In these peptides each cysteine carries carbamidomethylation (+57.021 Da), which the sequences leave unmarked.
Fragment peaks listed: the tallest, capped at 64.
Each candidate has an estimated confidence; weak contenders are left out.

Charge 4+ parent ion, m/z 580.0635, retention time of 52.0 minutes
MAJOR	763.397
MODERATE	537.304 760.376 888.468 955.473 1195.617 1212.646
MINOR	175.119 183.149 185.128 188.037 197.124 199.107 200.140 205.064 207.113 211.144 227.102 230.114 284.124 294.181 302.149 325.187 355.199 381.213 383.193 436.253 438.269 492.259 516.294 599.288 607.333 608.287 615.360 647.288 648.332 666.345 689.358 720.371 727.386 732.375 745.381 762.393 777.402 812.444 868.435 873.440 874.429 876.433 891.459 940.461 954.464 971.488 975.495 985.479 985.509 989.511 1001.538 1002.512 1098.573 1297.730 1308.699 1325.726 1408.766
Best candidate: GGFRDNLKPINITQPEGVSFK
Estimated probability: 0.99
Elemental formula: C104H165N29O31 | Calculated mass: 2316.2226 Da | Mass error: +1.0 ppm | Explained intensity: 68% | Bonds covered: 11 of 20 | Protein match: Amine oxidase (SMACR_00731, A0A8S9A3S4) | Organism: Sordaria macrospora | Neutral mass: 2316.225 Da | Order not fixed by the main ion series: G1-N6, P9-N11, G17-V18, F20-K21
Peaks accounted for: y2 294.181, y3 381.213, y5 537.304, y6 666.345, y7 763.397, y8 891.459, b6 647.288, b7 760.376, b8 888.468, b11 1212.646, b12 1325.726, y6-H2O 648.332, y7-H2O 745.381, y8-H2O 873.440, y8-NH3 874.429, b11-NH3 1195.617, b12-NH3 1308.699, b13-H2O 1408.766, a7 732.375, a12 1297.730, int. PI-CO 183.149, int. PE-CO 199.107, int. PI 211.144, int. PE 227.102, int. TQ 230.114, int. PEG 284.124, int. PIN 325.187, int. PEGV 383.193, int. PINI 438.269

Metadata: Source species: Sordaria macrospora. Recorded for this sample: strain: R19027 (wild type); genotype: wild type; genome: PRJNA391581; material: mycelium; time: 7 days; medium: BMM liquid medium; method: trypsin digestion, pH 8. The digestion used trypsin.